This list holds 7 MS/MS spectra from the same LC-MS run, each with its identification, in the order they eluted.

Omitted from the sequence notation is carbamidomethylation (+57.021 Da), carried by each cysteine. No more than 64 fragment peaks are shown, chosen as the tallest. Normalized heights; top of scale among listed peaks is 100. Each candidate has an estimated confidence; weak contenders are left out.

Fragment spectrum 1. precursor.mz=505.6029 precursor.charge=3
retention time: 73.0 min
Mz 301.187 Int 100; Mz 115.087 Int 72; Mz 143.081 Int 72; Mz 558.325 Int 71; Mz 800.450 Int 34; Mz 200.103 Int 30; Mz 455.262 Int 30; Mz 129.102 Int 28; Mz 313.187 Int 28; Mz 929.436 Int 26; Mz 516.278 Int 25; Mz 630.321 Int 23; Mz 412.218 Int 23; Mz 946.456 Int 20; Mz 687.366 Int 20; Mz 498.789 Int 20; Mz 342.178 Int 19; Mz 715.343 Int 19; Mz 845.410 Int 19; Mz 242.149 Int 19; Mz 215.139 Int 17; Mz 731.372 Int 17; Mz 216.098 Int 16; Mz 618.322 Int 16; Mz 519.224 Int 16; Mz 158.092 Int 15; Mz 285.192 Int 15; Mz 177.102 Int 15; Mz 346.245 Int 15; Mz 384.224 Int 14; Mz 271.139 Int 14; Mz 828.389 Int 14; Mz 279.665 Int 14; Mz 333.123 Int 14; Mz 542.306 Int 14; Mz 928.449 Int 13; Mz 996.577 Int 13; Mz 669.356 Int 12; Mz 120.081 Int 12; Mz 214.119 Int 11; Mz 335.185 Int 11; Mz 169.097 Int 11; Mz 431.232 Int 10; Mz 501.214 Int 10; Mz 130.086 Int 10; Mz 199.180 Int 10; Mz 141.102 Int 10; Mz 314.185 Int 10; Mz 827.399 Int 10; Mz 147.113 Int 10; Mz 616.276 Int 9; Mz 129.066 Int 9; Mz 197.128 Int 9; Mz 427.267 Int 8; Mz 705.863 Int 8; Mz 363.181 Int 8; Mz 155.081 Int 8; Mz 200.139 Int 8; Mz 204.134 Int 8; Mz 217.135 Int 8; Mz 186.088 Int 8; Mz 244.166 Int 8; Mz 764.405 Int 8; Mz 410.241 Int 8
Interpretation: NAM[+15.9949]VSPVLEPDAKK - near certain
Error: +3.9 ppm
Fragment annotation:
- 147.11: y1
- 346.25: y3
- 558.33: y5
- 279.67: y5^2
- 687.37: y6
- 800.45: y7
- 996.58: y9
- 498.79: y9^2
- 542.31: y10^2
- 186.09: b2
- 333.12: b3
- 519.22: b5
- 616.28: b6
- 715.34: b7
- 129.10: y1-18
- 130.09: y1-17
- 669.36: y6-18
- 335.19: y6-18^2
- 501.21: b5-18
- 158.09: a2
- 412.22: int(PDAK)

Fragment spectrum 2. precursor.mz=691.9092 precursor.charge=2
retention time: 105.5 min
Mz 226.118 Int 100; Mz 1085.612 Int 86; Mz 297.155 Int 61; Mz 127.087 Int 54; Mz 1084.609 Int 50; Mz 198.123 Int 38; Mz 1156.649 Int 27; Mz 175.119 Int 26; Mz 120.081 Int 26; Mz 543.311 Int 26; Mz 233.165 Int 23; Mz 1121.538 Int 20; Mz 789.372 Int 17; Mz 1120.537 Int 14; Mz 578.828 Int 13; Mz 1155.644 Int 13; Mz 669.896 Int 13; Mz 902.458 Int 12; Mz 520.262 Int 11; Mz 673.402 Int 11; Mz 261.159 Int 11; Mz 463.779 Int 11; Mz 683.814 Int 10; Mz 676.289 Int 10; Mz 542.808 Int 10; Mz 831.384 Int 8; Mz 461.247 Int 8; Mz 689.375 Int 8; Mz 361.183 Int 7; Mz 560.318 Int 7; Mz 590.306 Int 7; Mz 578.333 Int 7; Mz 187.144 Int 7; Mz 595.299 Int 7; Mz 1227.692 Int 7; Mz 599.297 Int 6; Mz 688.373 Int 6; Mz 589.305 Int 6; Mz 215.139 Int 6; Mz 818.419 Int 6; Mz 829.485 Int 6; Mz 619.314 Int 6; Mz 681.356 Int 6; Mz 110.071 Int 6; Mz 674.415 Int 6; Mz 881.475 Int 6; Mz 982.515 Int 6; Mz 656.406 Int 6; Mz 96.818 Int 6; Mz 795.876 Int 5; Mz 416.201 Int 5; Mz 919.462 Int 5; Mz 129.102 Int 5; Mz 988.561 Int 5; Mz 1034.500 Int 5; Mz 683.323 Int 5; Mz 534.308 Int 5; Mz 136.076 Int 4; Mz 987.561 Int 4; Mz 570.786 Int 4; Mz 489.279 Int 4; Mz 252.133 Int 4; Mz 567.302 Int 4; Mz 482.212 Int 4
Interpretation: TLLENRPVTALR - very likely
Error: -0.2 ppm
Fragment annotation:
- 175.12: y1
- 656.41: y6
- 463.78: y8^2
- 215.14: b2
- 187.14: a2
Apparently also in the isolation window: WGTHLIEADADR/2 at m/z 692.34, with y3 361.18, b4 482.21, b5 595.30, y6 676.29, y7 789.37, y8 902.46

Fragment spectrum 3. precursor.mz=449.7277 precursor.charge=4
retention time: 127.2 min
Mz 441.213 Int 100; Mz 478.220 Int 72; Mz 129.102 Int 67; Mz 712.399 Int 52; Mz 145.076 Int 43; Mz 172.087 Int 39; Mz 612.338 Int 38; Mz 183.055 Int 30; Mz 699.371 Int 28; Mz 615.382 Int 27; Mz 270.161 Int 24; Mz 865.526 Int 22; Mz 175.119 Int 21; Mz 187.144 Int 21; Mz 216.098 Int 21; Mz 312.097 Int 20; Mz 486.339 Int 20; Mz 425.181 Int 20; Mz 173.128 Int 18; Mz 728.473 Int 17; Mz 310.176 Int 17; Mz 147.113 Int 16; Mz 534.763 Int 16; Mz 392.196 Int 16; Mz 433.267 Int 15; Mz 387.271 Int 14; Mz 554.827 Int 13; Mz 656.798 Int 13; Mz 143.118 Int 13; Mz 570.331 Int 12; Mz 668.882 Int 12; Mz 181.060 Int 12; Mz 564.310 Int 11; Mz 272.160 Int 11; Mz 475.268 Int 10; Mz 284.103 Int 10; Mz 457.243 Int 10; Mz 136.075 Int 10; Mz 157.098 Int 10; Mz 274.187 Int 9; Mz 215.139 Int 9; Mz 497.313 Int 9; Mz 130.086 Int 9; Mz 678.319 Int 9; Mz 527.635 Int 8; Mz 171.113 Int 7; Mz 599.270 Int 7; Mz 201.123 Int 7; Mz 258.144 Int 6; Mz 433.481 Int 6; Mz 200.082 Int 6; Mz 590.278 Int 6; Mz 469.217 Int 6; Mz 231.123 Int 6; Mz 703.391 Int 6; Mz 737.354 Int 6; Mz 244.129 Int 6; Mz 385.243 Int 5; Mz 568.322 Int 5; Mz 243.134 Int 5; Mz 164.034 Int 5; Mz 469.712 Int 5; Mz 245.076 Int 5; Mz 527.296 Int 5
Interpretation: TLGLVDELGDEDHARR - near certain
Error: -2.4 ppm
Fragment annotation:
- 175.12: y1
- 270.16: y4^2
- 392.20: y6^2
- 478.22: y8^2
- 534.76: y9^2
- 656.80: y11^2
- 215.14: b2
- 272.16: b3
- 385.24: b4
- 469.22: y8-18^2
- 469.71: y8-17^2
- 590.28: y10-18^2
- 187.14: a2
Apparently also in the isolation window: SQGVSIDDKHIEVIVR/4 at m/z 449.50, with b2 216.10, y2 274.19, y3 387.27, y4 486.34, y5 615.38, y7 865.53

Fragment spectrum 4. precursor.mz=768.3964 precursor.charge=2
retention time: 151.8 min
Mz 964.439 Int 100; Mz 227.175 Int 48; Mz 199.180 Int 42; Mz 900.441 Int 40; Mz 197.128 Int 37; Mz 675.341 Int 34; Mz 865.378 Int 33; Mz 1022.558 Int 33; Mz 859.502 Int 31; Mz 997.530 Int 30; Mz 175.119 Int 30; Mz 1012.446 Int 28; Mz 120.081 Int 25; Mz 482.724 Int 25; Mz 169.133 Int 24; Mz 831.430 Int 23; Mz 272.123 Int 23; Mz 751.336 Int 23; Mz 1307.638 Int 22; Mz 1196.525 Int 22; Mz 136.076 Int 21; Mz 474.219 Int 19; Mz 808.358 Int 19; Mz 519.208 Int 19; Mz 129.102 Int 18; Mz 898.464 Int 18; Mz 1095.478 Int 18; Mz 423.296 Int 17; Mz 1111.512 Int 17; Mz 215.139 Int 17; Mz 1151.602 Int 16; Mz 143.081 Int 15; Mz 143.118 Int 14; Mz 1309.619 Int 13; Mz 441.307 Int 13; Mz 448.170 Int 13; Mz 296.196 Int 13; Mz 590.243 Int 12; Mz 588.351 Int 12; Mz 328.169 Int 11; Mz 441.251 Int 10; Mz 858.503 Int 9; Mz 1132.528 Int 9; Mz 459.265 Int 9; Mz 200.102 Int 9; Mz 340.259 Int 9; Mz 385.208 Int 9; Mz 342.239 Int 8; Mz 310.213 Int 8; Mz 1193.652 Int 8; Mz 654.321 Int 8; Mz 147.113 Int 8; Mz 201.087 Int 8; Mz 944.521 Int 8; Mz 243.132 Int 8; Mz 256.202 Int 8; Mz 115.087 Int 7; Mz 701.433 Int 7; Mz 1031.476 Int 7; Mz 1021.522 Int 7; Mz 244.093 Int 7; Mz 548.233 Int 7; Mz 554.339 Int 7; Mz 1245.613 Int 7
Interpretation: LILTMPESM[+15.9949]SIER - very likely
Error: +3.1 ppm
Fragment annotation:
- 175.12: y1
- 964.44: y8
- 482.72: y8^2
- 1095.48: y9
- 1196.53: y10
- 1309.62: y11
- 227.18: b2
- 340.26: b3
- 441.31: b4
- 900.44: y8-64
- 1031.48: y9-64
- 1132.53: y10-64
- 1245.61: y11-64
- 423.30: b4-18
- 554.34: b5-18
- 199.18: a2
- 459.27: int(ILTM)
Apparently also in the isolation window: AAELEYGTLATLQR/2 at m/z 768.41, with b2 143.08, b3 272.12, b4 385.21, y6 701.43, y8 859.50, y9 1022.56, y10 1151.60

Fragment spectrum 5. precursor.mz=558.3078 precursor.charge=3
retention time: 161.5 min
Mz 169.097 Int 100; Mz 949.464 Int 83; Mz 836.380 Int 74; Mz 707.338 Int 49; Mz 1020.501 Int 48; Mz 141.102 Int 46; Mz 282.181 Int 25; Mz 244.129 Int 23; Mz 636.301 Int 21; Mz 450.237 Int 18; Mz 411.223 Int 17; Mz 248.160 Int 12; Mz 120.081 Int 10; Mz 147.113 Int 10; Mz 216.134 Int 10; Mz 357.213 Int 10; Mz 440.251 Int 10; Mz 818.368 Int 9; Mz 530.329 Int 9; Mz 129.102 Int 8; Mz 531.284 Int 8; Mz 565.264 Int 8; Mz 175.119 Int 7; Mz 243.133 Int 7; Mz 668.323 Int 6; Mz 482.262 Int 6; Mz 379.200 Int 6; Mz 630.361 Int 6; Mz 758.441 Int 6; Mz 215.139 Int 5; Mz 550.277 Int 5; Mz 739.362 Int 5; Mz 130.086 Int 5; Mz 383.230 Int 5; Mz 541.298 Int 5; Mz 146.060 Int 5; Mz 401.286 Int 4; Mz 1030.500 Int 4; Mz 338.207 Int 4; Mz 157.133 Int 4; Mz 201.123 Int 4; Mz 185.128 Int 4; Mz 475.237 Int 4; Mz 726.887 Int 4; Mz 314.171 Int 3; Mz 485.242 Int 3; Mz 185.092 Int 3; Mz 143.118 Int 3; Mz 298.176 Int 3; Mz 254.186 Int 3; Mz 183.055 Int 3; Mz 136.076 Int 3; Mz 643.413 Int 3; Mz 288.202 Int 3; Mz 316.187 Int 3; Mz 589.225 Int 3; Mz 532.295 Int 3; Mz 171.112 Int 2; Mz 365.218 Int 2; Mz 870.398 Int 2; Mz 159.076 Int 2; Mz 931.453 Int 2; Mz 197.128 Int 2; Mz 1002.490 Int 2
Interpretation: KSLLEQSEDIEILR - very likely
Error: -1.6 ppm
Fragment annotation:
- 175.12: y1
- 288.20: y2
- 401.29: y3
- 530.33: y4
- 643.41: y5
- 758.44: y6
- 216.13: b2
- 1030.50: b9

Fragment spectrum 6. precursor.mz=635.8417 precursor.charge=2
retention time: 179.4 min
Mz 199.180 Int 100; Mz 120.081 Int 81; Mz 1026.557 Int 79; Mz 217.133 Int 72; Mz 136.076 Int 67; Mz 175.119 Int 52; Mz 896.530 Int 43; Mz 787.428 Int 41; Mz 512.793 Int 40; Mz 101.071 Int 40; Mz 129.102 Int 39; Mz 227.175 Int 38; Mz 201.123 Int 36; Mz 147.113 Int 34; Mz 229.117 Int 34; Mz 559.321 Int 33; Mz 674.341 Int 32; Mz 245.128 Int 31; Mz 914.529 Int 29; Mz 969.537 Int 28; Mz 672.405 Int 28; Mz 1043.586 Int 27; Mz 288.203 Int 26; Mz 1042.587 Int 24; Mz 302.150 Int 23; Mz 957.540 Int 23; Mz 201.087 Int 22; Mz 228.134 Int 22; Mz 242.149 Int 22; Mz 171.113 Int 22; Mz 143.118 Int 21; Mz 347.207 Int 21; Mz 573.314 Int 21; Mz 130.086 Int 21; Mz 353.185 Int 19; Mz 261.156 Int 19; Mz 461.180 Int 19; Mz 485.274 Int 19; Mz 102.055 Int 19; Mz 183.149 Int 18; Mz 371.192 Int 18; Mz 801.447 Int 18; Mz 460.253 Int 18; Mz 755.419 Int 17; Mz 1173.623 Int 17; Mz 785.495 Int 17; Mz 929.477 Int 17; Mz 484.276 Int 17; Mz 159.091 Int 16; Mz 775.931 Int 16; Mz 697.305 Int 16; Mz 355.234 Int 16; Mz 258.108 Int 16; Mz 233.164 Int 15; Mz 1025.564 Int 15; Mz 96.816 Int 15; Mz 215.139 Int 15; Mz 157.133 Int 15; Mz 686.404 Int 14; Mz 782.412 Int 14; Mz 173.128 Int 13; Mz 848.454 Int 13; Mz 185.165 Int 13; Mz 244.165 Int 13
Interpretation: DLLFIDEIHR - very likely
Error: -2.3 ppm
Fragment annotation:
- 175.12: y1
- 782.41: y6
- 929.48: y7
- 229.12: b2
- 201.12: a2
- 102.06: Imm-E
- 120.08: Imm-F

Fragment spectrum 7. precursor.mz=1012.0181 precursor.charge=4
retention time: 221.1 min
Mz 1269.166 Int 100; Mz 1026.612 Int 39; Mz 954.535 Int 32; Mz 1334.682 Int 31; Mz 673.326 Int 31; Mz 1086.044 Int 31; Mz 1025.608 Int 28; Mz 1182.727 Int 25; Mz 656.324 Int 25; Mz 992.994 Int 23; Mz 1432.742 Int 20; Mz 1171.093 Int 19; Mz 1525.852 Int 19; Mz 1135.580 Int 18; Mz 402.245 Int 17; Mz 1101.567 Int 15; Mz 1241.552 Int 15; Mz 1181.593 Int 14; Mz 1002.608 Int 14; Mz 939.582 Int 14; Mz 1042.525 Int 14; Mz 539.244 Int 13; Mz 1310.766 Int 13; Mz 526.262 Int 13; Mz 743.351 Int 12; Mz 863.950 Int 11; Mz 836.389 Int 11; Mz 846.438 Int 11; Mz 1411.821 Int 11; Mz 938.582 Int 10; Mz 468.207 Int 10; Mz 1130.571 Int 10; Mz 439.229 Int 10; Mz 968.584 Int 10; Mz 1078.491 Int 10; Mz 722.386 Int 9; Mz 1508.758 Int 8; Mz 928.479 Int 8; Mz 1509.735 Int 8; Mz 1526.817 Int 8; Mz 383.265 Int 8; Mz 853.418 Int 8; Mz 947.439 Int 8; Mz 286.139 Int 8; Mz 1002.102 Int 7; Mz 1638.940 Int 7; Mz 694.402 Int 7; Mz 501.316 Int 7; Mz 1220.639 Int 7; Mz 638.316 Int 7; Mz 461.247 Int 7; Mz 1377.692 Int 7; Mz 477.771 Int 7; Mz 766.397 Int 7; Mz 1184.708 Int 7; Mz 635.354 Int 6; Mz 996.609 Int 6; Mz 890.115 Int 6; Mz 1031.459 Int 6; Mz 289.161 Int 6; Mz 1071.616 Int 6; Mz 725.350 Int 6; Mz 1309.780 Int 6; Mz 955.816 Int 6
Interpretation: EQLDAVSPGLGNPVMPVAVSVEEPEDEREELLVTLQR - very likely
Error: +1.8 ppm
Fragment annotation:
- 863.95: y14^2
- 928.48: y15^2
- 992.99: y16^2
- 1042.53: y17^2
- 1086.04: y18^2
- 1135.58: y19^2
- 1171.09: y20^2
- 1220.64: y21^2
- 1269.17: y22^2
- 846.44: y22^3
- 1334.68: y23^2
- 890.12: y23^3
- 1432.74: y25^2
- 1101.57: y30^3
- 1130.57: y31^3
- 656.32: b6
- 743.35: b7
- 1181.59: b12
- 1377.69: b14
- 1508.76: b15
- 1509.74: y27-17^2
- 468.21: b4-18
- 539.24: b5-18
- 638.32: b6-18
- 725.35: b7-18
- 286.14: int(DAV)
- 439.23: int(PGLGN)
Apparently also in the isolation window: VIGLLNTQGVSPVQLVLNR/2 at m/z 1010.60, with y2 289.16, b4 383.27, y3 402.25, y4 501.32, y8 938.58, y9 1025.61

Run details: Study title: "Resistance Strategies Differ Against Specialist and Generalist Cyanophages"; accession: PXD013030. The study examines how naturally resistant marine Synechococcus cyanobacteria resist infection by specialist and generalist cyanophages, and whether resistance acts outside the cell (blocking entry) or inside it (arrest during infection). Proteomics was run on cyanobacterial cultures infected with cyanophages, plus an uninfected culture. The protease here was trypsin. Acquisition: HCD on Q Exactive.